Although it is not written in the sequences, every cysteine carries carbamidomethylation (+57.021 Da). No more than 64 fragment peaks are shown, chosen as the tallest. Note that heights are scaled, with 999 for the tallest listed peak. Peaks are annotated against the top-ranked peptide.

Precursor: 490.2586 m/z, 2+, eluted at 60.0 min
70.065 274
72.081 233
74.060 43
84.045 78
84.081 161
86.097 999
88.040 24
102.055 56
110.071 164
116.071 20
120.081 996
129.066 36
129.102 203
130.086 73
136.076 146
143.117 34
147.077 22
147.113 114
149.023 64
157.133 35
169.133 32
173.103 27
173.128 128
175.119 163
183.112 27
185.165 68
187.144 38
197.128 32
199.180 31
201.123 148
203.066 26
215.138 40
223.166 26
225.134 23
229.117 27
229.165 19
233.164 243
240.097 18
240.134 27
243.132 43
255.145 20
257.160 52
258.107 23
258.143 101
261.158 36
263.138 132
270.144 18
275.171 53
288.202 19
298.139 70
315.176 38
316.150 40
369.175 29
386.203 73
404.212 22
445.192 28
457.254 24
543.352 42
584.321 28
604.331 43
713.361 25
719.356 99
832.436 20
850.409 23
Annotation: y1 +K = 147.113, y2 +Q = 275.171, y3 +E = 404.212, y5 +SL = 604.331, y6 +D = 719.356, y7 +L = 832.436, b2 +FL = 261.158, y1-H2O = 129.102, y1-NH3 = 130.086, y2-H2O = 257.160, y2-NH3 = 258.143, y3-H2O = 386.203, a2 = 233.164, internal-SL-CO = 173.128, internal-SL-H2O = 183.112, internal-SL = 201.123, internal-DS = 203.066, internal-LE-CO = 215.138, internal-LD = 229.117, internal-EQ-H2O = 240.097, internal-LE = 243.132, internal-EQ = 258.107, internal-LDS-H2O = 298.139, internal-LDS = 316.150, internal-DSLE = 445.192, Imm-E-H2O = 84.045, Imm-K-NH3 = 84.081, Imm-L/I = 86.097, Imm-D = 88.040, Imm-E = 102.055, Imm-F = 120.081
Candidate sequences:
- FLDSLEQK, 0.99
PTMs: none
Precursor error: +0.4 ppm
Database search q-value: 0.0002
Species: Schistosoma mansoni
Measured neutral mass: 978.503 Da

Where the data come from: This sample is of Schistosoma mansoni origin. Sample conditions: material: male posterior third (back end); time: adult, 45 days after mouse infection; sex: male. The proteins were cleaved with trypsin.